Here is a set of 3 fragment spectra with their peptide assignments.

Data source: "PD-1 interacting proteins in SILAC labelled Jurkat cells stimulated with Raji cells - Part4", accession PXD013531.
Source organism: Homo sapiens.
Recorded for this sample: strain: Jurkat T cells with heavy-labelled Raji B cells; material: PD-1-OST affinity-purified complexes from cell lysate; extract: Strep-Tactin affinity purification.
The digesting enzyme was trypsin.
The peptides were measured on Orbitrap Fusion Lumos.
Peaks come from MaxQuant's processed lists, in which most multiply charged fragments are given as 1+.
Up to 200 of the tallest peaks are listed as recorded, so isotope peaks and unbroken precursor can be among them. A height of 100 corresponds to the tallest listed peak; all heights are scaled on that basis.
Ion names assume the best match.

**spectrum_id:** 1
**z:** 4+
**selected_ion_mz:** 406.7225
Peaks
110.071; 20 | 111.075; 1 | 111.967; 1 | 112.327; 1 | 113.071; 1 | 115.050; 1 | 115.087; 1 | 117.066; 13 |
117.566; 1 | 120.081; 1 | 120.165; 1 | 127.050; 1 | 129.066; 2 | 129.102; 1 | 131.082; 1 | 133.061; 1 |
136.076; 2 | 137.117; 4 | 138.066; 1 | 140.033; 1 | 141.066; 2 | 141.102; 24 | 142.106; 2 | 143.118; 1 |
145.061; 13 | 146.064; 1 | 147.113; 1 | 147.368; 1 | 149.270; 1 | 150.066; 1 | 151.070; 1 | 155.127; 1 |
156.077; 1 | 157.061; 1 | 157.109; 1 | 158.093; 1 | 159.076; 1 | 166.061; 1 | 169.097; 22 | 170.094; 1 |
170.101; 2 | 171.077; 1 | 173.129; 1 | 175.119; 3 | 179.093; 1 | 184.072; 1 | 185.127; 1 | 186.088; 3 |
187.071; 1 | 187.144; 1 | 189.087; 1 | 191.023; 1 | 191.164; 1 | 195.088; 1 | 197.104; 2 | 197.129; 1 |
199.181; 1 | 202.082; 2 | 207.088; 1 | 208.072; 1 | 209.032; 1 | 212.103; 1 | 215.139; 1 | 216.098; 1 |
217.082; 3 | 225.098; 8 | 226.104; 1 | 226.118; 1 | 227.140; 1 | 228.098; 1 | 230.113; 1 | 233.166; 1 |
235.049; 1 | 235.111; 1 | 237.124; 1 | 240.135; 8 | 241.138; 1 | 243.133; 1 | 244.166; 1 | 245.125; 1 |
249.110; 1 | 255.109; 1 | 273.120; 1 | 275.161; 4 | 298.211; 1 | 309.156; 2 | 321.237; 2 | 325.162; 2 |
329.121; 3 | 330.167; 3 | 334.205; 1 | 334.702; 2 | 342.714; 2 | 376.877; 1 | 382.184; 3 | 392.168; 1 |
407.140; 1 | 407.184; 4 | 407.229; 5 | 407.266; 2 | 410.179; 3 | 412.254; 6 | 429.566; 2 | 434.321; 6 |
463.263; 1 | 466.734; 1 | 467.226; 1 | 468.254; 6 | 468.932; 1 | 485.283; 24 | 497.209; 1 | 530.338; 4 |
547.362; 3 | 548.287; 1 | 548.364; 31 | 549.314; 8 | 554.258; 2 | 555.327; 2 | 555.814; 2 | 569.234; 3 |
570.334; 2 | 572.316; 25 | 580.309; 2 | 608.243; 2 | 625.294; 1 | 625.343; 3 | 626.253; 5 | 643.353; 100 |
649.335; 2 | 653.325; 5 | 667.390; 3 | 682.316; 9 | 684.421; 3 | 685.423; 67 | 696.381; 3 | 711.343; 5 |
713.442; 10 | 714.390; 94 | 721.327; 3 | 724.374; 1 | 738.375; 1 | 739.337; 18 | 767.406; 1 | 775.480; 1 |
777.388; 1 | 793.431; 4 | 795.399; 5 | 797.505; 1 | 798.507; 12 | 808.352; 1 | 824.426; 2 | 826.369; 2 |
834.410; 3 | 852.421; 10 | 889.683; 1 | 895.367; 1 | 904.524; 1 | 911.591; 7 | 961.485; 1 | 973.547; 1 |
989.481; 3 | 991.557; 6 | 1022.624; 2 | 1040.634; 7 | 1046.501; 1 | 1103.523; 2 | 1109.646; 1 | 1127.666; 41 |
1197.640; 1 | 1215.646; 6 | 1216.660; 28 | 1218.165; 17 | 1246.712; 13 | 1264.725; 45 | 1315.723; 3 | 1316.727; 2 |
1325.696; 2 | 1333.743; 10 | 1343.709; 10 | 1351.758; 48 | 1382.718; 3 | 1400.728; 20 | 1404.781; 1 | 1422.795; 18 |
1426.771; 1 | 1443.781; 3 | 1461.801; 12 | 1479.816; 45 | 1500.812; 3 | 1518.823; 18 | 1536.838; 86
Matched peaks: 155.127 (y1), 321.237 (y2), 434.321 (y3), 548.364 (y4), 685.423 (y5), 798.507 (y6), 911.591 (y7), 1040.634 (y8), 1127.666 (y9), 1264.725 (y10), 1351.758 (y11), 1422.795 (y12), 1479.816 (y13), 1536.838 (y14), 145.061 (b2), 202.082 (b3), 273.120 (b4), 497.209 (b6), 249.110 (b6^2), 826.369 (b9), 137.117 (y1-H2O), 334.702 (y5-NH3^2), 1022.624 (y8-H2O), 1109.646 (y9-H2O), 555.327 (y9-H2O^2), 1246.712 (y10-H2O), 1333.743 (y11-H2O), 1404.781 (y12-H2O), 1461.801 (y13-H2O), 1518.823 (y14-H2O), 127.050 (b2-H2O), 184.072 (b3-H2O), 255.109 (b4-H2O), 808.352 (b9-H2O), 117.066 (a2), 245.125 (a4), 115.050 (internal GG), 129.066 (internal GA), 131.082 (internal AS-CO), 141.066 (internal AS-H2O), 159.076 (internal AS), 186.088 (internal GGA), 189.087 (internal SE-CO), 197.104 (internal SH-CO), 207.088 (internal SH-H2O), 215.139 (internal EL-CO), 216.098 (internal GAS), 217.082 (internal SE), 225.098 (internal SH), 243.133 (internal EL), 330.167 (internal SEL), 467.226 (internal HSEL), 110.071 (Imm-H), 111.075 (Imm-H+i), 146.064 (b2+i), 226.104 (internal SH+i)
Suggested sequence: SGGASHSELIHNLR[+10.0083]K[+8.0142], 99%
Theoretical neutral mass: 1622.8608 Da; Intensity explained: 48%; Backbone bonds with an ion: 14 of 14; Species: Homo sapiens

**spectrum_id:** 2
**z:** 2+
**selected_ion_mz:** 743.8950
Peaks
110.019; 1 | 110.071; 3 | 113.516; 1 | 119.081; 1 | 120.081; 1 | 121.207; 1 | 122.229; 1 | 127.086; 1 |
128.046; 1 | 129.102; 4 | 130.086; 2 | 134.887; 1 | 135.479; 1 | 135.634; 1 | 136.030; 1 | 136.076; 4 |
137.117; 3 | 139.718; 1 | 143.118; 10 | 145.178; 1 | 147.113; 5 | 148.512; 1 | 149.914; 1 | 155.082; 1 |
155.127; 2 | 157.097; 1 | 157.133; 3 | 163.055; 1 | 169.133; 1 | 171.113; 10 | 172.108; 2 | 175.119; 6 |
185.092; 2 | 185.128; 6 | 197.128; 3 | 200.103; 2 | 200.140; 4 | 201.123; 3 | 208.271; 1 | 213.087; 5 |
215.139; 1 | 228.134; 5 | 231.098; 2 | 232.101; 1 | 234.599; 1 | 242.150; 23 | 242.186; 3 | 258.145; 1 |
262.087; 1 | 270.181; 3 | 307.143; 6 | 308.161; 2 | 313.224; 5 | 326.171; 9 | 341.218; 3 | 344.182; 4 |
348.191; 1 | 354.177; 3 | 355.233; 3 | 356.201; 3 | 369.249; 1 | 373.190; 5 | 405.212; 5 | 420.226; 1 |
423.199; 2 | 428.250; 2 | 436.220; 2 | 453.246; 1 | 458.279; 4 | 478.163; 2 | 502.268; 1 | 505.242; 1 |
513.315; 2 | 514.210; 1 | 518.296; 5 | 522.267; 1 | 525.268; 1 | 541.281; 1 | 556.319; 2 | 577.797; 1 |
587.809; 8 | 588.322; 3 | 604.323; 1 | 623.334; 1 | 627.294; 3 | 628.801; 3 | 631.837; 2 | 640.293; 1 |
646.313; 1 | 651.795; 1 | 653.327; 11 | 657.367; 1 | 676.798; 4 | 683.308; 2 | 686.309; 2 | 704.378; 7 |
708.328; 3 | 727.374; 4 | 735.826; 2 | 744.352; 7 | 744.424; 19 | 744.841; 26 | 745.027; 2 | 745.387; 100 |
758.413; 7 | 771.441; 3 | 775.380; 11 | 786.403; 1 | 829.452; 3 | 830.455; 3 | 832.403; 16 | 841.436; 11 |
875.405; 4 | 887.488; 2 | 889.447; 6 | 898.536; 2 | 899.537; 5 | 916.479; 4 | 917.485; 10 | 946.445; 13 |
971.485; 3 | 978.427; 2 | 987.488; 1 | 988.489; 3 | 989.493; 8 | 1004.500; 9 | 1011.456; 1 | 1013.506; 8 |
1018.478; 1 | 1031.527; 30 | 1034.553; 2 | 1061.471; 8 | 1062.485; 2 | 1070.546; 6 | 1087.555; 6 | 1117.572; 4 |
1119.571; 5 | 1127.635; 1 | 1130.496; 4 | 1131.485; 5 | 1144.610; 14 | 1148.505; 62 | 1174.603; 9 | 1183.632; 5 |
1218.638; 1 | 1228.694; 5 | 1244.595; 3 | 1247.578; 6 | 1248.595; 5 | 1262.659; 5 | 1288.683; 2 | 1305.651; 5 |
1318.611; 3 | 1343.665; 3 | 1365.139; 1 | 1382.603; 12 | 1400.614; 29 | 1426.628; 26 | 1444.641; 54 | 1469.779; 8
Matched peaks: 155.127 (y1), 356.201 (y3), 556.319 (y5), 657.367 (y6), 758.413 (y7), 829.452 (y8), 916.479 (y9), 231.098 (b2), 344.182 (b3), 137.117 (y1-H2O), 1013.506 (y10-NH3), 213.087 (b2-H2O), 326.171 (b3-H2O), 830.455 (y8+i)
Suggested sequence: ETLLNSATTSLNSK[+8.0142], 90%
Theoretical neutral mass: 1485.7766 Da; Intensity explained: 6%; Backbone bonds with an ion: 9 of 13; Species: Homo sapiens

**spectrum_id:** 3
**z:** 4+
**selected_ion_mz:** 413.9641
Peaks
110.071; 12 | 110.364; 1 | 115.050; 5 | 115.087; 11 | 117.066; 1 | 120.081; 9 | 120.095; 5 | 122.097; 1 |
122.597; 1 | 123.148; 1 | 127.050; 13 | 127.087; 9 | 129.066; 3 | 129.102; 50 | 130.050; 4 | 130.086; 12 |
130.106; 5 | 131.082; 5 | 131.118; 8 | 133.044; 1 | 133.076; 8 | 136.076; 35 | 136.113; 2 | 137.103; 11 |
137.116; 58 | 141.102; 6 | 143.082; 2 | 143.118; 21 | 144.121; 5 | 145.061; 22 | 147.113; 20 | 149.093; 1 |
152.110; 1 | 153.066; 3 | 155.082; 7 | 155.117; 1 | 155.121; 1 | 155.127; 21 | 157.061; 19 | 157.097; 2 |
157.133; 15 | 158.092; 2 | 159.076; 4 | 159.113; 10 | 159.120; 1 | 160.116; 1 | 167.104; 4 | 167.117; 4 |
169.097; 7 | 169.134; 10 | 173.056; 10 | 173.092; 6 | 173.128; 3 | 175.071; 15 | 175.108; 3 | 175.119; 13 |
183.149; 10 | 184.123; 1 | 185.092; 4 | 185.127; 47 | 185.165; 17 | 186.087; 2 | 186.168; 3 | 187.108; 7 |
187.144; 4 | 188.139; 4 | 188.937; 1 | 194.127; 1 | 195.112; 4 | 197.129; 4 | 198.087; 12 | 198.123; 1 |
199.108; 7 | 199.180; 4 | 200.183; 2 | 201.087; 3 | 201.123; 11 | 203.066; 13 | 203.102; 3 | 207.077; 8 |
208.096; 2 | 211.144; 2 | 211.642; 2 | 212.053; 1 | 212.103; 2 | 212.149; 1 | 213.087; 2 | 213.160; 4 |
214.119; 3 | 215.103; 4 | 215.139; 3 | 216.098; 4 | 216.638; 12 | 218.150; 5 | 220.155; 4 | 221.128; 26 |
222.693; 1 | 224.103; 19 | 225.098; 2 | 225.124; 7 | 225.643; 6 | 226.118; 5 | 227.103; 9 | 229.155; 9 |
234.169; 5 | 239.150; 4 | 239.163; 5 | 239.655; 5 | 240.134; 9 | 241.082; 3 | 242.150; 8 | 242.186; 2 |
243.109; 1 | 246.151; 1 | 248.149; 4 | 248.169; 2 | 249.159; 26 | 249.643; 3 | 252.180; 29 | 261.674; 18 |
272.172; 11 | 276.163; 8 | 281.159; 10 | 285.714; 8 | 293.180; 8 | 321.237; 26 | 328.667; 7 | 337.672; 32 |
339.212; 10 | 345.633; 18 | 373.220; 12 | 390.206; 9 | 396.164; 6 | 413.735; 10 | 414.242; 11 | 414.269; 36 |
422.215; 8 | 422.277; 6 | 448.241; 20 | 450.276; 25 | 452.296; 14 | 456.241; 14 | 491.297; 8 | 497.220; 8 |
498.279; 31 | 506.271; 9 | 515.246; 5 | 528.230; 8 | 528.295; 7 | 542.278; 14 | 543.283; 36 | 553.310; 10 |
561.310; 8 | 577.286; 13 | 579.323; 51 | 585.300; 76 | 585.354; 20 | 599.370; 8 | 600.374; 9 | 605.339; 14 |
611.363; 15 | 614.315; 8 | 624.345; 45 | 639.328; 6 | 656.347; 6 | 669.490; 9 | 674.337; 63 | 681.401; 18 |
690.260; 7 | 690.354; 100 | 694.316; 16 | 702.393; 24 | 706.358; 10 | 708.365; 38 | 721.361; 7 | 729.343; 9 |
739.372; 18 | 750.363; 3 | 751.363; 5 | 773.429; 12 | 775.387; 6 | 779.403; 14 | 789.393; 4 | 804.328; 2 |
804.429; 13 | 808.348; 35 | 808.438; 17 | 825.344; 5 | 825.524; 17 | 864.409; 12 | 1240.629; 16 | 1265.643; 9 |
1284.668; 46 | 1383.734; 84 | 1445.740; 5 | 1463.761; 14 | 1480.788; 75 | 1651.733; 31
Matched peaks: 185.127 (y1), 321.237 (y2), 450.276 (y3), 225.643 (y3^2), 579.323 (y4), 708.365 (y5), 779.403 (y6), 390.206 (y6^2), 1284.668 (y10), 1383.734 (y11), 1480.788 (y12), 173.056 (b2), 167.117 (y1-H2O), 216.638 (y3-H2O^2), 561.310 (y4-H2O), 281.159 (y4-H2O^2), 690.354 (y5-H2O), 1463.761 (y12-NH3), 145.061 (a2), 491.297 (internal VR[+10.0083]PQ), 506.271 (internal R[+10.0083]PQN), 702.393 (internal PVR[+10.0083]PQN)
Suggested sequence: DGPVR[+10.0083]PQNAEEEK[+8.0142]R[+10.0083], 99%
Theoretical neutral mass: 1651.8272 Da; Intensity explained: 27%; Backbone bonds with an ion: 9 of 13; Species: Homo sapiens